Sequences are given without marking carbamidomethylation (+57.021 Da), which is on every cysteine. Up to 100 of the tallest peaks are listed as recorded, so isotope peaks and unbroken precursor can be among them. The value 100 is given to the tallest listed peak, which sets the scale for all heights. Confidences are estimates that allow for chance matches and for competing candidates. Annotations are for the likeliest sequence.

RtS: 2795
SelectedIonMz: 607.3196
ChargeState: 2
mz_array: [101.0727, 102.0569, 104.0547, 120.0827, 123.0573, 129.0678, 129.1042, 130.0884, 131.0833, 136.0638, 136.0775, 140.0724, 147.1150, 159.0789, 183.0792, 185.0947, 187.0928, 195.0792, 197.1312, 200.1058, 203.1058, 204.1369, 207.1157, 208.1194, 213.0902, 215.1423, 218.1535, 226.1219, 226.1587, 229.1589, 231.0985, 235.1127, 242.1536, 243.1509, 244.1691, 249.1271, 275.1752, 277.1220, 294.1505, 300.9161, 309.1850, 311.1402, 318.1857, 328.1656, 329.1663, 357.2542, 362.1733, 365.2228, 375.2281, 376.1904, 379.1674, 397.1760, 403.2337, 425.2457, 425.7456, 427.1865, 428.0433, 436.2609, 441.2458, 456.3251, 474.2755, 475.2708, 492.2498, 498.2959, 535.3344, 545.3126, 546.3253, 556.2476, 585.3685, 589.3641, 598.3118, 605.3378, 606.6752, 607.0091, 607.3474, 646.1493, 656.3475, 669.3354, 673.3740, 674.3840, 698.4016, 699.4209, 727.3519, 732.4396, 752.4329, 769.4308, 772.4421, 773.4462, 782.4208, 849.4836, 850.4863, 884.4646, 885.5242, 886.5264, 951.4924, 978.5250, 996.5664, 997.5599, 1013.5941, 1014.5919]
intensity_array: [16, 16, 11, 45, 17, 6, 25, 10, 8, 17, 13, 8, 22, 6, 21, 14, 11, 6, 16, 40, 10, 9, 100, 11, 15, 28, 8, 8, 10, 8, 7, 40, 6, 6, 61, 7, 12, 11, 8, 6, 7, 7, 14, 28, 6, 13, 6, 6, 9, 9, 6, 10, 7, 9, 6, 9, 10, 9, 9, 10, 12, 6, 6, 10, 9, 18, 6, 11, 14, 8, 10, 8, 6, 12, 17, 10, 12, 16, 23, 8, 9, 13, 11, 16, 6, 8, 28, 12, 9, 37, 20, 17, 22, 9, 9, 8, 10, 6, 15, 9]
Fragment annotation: a1 = 102.0569 | F immonium = 120.0827 | y1-18 = 129.1042 | y1-17 = 130.0884 | Y immonium = 136.0775 | y1 = 147.1150 | a2 = 203.1058 | b2-18 = 213.0902 | y2 = 218.1535 | b2 = 231.0985 | y3 = 365.2228 | b4-18 = 427.1865 | y4 = 436.2609 | y5 = 535.3344 | parent-18^2 = 598.3118 | y6 = 698.4016 | y7 = 769.4308 | y8 = 884.4646
Suggested sequence: ETVDAYVAFAK, probability 99%
Modifications: none
Error: +18.1 ppm
Intensity explained: 18%
Backbone bonds with an ion: 9 of 10
Source protein: 6-phospho-beta-glucosidase (CKN69_00685, A0A7Z8D0X3)
Protein positions: 139-149
Measured neutral mass: 1212.625 Da
Order not fixed by the main ion series: E1-T2
Likely also present: SFEPYTIVEK, charge 2, m/z 606.82; its peaks: b2 = 235.1127 | y3 = 375.2281 | y5 = 589.3641 | y6 = 752.4329 | y7 = 849.4836 | y8 = 978.5250

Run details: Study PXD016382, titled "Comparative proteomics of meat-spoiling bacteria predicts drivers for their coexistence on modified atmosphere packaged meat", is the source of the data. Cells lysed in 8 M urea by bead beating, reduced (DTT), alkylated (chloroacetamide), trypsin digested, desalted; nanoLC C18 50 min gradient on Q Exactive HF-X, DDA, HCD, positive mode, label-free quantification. The sample: material: bacterial cells; medium: meat simulation medium; time: exponential growth phase. Enzyme used for proteolysis: trypsin. Which instrument and fragmentation? Q Exactive HF-X and HCD.